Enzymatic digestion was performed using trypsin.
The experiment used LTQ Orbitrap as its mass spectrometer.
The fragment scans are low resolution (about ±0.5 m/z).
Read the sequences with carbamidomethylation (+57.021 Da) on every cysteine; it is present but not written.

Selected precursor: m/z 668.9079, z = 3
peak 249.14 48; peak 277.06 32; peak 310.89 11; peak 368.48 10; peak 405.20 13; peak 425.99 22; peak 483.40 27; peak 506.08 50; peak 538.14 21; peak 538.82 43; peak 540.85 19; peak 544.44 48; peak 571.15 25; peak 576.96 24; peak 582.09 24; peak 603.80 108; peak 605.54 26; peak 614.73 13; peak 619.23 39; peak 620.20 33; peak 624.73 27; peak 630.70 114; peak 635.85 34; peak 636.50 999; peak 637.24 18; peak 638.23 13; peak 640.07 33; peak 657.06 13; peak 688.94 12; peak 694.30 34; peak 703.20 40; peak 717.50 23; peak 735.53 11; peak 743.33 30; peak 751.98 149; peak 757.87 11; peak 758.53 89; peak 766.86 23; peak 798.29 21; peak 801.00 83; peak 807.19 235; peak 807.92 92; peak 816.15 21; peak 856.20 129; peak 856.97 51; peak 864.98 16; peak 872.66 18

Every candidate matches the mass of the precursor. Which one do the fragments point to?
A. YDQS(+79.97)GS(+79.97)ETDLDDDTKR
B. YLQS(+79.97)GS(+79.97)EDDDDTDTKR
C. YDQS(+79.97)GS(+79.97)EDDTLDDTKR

B - YLQS(+79.97)GS(+79.97)EDDDDTDTKR. Number of matched b and y ions: 3 for A, 14 for B and 3 for C.

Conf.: secure
Identified fragments: 636.50 is precursor-H3PO4+++, 751.98 is y13-H3PO4++, 856.20 is y14-H2O++ or y14-NH3++, 801.00 is y13++, 249.14 is a2+, 635.85 is b10++, 277.06 is b2+, 483.40 is y8++, 605.54 is y10++